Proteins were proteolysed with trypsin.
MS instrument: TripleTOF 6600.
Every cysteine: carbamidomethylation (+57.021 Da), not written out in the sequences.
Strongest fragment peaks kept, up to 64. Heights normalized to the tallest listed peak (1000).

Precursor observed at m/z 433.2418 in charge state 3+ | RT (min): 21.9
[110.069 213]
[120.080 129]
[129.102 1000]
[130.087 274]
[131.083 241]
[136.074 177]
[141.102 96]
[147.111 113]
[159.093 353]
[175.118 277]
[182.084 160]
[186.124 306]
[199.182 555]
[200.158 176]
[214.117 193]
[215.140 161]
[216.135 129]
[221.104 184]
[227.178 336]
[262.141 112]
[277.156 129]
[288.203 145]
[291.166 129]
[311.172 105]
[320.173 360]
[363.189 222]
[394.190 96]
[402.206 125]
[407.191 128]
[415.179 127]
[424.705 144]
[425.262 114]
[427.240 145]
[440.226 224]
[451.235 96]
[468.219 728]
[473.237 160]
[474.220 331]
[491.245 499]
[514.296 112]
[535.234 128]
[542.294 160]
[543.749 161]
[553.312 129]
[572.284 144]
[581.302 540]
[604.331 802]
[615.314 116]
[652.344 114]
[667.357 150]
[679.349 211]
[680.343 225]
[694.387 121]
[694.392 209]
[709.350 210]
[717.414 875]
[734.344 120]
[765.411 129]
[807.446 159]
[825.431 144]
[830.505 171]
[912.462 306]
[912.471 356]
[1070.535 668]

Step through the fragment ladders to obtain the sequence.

Precursor at m/z 433.2418 and 3+, hence neutral mass 1296.704 Da.

y-ion series, C-terminus onward, starting at 19.018 (water plus a proton):
y1 147.111: +128.093 = K
y2 262.141: +115.030 = D
y3 363.189: +101.048 = T
y4 491.245: +128.056 = Q
y5 604.331: +113.086 = L/I
y6 717.414: +113.083 = L/I
y7 830.505: +113.091 = L/I
Last y ion to MH+: 467.21 = a stretch of undetermined residues

b series (read from the N-terminus; start 1.007, a proton):
b2 216.135: +215.128 = possibly K + S
b4 468.219: +252.084 = possibly D + H
b5 581.302: +113.083 = L/I
b6 694.387: +113.085 = L/I

These singly charged ions give only part of the sequence: [215.128][252.084]LLLQTDK. L stands for leucine or isoleucine, which have the same mass.

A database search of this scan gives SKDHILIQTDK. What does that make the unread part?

SK accounts for the 215.128 gap (calc. 215.127).
DH accounts for the 252.084 gap (calc. 252.086).
Calculated mass 1296.704 Da; observed 1296.704 Da.

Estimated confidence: 0.99
Assigned peaks:
imm(H)	110.069
y1-H2O	129.102
y1-NH3	130.087
y1	147.111
b2	216.135
y2	262.141
y3	363.189
prec-H2O+++	427.240
a4	440.226
b4	468.219
y4-H2O	473.237
y4-NH3	474.220
y4	491.245
a5	553.312
b5	581.302
y5	604.331
b6	694.387
y6	717.414
y7	830.505